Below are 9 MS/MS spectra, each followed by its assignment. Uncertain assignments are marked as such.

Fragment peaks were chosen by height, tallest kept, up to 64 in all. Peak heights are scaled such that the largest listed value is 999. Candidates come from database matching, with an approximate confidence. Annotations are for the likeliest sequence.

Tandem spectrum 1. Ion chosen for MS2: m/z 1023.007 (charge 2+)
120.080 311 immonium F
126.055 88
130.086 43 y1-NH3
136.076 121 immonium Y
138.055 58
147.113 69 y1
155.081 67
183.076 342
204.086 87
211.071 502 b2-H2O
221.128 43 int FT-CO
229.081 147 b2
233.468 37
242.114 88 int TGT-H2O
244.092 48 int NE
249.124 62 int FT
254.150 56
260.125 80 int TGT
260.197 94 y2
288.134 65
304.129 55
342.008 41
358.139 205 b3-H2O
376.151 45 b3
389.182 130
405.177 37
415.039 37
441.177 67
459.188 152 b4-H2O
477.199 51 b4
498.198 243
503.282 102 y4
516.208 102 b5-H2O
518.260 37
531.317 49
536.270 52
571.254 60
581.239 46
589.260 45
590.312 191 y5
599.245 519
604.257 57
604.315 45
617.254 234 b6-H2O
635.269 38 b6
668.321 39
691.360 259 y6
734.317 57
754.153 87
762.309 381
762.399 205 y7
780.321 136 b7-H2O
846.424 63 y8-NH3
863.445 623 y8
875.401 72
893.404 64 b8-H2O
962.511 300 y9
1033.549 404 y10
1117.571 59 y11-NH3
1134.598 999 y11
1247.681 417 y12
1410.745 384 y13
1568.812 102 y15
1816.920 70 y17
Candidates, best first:
#1 [+42.0106]-GEFTGTYITAVTATSNEIK (70%)
#2 other (30%)
Precursor neutral mass: 2043.999 Da

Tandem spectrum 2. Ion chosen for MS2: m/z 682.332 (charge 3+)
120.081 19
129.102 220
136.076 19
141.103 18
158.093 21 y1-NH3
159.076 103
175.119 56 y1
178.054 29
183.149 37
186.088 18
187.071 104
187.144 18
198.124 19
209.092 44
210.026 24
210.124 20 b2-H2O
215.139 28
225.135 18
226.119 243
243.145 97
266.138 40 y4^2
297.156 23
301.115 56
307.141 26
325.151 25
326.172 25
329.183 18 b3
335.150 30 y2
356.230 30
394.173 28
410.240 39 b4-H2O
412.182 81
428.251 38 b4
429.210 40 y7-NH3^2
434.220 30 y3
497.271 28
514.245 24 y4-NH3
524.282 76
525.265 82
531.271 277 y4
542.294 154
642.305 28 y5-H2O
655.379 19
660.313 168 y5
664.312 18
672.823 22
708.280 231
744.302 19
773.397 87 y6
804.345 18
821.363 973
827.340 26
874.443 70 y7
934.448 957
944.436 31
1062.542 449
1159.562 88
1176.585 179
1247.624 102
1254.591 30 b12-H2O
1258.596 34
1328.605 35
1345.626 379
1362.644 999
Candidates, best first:
#1 [+42.0106]-GKTVPIDDSSETLEPVC[+57.0215]R (80%)
#2 GK[+42.0106]TVPIDDSSETLEPVC[+57.0215]R (10%)
#3 other (10%)
Species: Homo sapiens
Precursor neutral mass: 2043.974 Da

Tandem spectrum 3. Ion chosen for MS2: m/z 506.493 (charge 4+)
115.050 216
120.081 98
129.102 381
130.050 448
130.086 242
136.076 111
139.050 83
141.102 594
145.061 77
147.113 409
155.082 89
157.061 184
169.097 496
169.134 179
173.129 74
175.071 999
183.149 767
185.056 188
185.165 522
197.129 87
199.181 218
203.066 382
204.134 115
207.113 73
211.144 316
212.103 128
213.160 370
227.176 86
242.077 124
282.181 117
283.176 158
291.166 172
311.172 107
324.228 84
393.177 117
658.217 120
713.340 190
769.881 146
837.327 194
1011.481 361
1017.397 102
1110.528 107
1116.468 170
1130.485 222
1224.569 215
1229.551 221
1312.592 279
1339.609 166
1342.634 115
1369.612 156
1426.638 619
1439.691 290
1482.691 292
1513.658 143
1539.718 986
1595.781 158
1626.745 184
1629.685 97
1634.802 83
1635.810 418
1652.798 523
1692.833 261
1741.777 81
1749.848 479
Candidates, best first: no reliable match
Precursor neutral mass: 2021.943 Da

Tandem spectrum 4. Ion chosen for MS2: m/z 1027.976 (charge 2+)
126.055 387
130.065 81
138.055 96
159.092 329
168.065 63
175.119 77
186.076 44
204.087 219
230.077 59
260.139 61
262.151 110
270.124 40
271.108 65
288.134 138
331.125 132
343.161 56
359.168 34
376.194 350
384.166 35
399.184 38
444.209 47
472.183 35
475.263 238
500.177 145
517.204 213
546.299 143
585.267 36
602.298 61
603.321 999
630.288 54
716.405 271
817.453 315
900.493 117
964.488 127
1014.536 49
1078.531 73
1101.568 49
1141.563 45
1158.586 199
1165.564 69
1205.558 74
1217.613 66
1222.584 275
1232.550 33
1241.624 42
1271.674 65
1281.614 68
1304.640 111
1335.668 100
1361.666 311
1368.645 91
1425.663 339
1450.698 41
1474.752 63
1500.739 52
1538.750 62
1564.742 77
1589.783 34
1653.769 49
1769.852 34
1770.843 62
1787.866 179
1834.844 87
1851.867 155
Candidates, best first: unidentified
Precursor neutral mass: 2053.937 Da

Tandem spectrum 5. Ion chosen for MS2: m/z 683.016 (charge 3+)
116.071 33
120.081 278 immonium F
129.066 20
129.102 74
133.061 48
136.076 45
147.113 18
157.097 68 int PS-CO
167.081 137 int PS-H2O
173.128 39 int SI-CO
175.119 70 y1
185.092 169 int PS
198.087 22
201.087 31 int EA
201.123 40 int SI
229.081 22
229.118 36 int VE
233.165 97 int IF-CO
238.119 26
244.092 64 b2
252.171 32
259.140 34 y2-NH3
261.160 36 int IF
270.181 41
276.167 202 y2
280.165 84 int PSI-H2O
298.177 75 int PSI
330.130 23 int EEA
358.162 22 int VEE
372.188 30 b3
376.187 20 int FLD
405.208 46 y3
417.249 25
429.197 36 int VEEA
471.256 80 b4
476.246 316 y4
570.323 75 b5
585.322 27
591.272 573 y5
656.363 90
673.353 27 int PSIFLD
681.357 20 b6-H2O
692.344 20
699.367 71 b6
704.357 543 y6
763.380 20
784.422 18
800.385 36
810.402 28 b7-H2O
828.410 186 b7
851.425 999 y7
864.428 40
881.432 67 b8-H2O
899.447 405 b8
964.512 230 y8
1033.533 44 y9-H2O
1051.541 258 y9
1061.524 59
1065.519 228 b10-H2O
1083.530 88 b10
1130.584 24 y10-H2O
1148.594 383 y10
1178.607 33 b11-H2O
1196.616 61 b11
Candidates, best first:
#1 N[+0.9840]QKVVEEAPSIFLDAETR (90%)
#2 NQ[+0.9840]KVVEEAPSIFLDAETR (5%)
Formula: C89H143N23O32
Calculated mass: 2046.0269 Da
Cleavages seen: 16 of 17
Species: Homo sapiens
Precursor neutral mass: 2046.026 Da

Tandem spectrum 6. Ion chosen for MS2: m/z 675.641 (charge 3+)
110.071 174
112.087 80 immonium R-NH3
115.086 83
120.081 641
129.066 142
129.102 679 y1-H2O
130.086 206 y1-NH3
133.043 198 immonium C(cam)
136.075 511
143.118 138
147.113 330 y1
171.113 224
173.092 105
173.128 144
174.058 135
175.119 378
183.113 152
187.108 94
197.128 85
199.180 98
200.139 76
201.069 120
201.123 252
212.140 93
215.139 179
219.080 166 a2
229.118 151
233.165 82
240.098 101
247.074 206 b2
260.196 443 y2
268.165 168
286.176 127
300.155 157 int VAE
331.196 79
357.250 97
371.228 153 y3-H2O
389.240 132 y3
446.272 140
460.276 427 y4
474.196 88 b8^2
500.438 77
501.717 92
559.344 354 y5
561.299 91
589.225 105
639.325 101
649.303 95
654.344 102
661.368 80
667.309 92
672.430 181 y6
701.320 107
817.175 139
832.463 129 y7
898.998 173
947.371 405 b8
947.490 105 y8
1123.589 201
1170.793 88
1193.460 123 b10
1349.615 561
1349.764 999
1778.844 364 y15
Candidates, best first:
#1 MDNSRDLN[+0.9840]MDC[+57.0215]IVAEIK (75%)
#2 MDN[+0.9840]SRDLNMDC[+57.0215]IVAEIK (20%)
Precursor neutral mass: 2023.901 Da

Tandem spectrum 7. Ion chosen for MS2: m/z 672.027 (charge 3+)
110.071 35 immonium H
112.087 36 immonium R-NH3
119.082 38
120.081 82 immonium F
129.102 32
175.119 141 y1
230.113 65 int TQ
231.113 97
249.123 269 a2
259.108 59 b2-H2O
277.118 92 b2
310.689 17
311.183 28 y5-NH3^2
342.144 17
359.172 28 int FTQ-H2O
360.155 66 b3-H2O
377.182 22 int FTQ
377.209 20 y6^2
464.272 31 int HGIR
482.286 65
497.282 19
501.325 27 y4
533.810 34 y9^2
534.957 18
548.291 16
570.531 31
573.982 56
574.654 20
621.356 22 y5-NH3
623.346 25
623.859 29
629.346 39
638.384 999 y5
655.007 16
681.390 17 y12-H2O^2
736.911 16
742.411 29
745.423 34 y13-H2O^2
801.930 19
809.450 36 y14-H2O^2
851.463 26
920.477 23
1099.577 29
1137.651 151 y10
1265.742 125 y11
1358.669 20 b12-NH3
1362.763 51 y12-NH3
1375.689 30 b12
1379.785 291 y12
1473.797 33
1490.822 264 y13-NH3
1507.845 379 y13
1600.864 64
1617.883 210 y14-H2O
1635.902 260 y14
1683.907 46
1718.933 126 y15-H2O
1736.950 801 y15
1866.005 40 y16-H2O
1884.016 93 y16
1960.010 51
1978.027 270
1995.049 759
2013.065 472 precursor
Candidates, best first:
#1 EFTQQNKATLVDHGIRR with an M+1 precursor (99%)
Formula: C86H141N29O27
Calculated mass: 2012.0552 Da
Cleavages seen: 12 of 16
Species: Homo sapiens
Precursor neutral mass: 2013.059 Da (M+1 peak)

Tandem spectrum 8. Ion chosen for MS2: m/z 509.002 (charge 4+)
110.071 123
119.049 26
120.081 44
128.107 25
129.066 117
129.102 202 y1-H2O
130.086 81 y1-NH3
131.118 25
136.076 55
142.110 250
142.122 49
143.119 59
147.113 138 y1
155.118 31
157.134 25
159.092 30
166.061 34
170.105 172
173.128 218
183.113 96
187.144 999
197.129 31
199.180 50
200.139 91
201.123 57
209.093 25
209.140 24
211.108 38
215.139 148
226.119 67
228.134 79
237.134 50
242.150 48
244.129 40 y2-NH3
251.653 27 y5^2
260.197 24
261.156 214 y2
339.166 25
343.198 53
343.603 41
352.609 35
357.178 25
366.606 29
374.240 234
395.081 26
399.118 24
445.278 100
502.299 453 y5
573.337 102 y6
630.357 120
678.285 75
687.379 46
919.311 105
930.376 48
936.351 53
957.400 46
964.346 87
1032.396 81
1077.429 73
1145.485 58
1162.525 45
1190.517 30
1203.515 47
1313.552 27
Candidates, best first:
#1 GM[+15.9949]VAVVVAVDDGDSQ[+0.9840]ALAGNK (55%)
#2 other (45%)
Precursor neutral mass: 2031.979 Da

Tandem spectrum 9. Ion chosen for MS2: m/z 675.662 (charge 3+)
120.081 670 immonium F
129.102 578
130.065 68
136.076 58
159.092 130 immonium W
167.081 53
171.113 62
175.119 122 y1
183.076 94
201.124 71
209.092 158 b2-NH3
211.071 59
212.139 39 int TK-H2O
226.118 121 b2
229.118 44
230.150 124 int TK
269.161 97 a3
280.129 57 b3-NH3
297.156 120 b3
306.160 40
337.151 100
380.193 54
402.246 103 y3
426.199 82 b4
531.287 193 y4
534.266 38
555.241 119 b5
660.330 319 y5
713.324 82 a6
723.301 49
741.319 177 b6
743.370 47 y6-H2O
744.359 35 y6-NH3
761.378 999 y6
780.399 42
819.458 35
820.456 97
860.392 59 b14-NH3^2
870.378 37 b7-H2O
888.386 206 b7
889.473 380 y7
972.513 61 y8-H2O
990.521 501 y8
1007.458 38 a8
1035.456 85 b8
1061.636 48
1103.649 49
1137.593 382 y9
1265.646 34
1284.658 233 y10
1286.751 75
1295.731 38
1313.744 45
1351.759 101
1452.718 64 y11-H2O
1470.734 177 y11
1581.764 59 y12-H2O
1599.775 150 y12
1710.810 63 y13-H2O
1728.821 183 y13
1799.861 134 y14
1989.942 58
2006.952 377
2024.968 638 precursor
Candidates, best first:
#1 KD[-18.0106]AEEWFFTKTEELNR (90%)
Formula: C92H133N23O29
Calculated mass: 2023.9640 Da
Cleavages seen: 13 of 15
Species: Homo sapiens
Precursor neutral mass: 2023.964 Da

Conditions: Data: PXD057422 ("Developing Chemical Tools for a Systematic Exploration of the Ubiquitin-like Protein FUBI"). This one is from Homo sapiens. Protease: trypsin. The mass spectrometer was Orbitrap Exploris 480. Peaks come from MaxQuant's processed lists, in which most multiply charged fragments are given as 1+.